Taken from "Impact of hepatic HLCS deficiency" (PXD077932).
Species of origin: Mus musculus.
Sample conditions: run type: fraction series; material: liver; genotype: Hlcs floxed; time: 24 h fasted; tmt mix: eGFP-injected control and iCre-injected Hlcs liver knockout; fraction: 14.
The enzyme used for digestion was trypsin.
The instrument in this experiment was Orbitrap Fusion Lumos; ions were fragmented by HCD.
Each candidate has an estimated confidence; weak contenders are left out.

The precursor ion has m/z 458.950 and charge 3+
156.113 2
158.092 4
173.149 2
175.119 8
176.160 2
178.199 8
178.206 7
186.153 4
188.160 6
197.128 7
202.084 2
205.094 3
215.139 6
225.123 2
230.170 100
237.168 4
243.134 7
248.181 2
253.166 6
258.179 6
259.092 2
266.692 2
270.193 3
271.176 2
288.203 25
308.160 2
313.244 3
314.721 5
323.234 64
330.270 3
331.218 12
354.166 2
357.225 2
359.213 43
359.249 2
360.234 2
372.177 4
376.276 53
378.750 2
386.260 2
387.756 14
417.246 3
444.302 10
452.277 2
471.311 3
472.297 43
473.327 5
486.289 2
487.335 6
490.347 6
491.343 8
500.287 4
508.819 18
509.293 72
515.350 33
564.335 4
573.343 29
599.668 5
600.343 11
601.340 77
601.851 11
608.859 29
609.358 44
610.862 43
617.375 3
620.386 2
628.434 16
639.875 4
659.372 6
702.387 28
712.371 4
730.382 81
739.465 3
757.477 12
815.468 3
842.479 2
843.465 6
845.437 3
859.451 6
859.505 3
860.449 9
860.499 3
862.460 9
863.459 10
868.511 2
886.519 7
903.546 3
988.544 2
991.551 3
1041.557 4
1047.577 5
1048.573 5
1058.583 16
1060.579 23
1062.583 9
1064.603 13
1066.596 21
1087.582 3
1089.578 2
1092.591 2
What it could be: {"(+229.16)-ELEEIRK(+229.16)": "fairly confident, 90%", "(+229.16)-ELEELRK(+229.16)": "doubtful, 10%"}
I/L variants: identical fragment masses.
PTMs: a TMT 6/10/11-plex tag on the N-terminus and a TMT 6/10/11-plex tag on K7 | Monoisotopic mass: 1373.8284 Da | Share of listed intensity explained: 57% | Cleavages seen: 6 of 6 | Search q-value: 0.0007 | Precursor neutral mass: 1373.828 Da
Interpreted peaks, taking the likeliest candidate: 215.14 is internal-LE-28, 225.12 is internal-LE-18, 230.17 is intact tag, 243.13 is internal-LE, 258.18 is y2-17(2+), 259.09 is internal-EE, 266.69 is y2(2+), 270.19 is internal-IR, 314.72 is y3-17(2+), 323.23 is y3(2+), 331.22 is a1, 354.17 is internal-LEE-18, 359.21 is b1, 359.25 is y1-17, 372.18 is internal-LEE, 376.28 is y1, 378.75 is y4-18(2+), 387.76 is y4(2+), 444.30 is a2, 452.28 is y5(2+), 472.30 is b2, 500.29 is b6(2+), 508.82 is y6(2+), 515.35 is y2-17, 573.34 is a3, 601.34 is b3, 628.43 is y3-17, 702.39 is a4, 712.37 is b4-18, 730.38 is b4, 757.48 is y4-17, 815.47 is a5, 843.47 is b5, 886.52 is y5-17, 903.55 is y5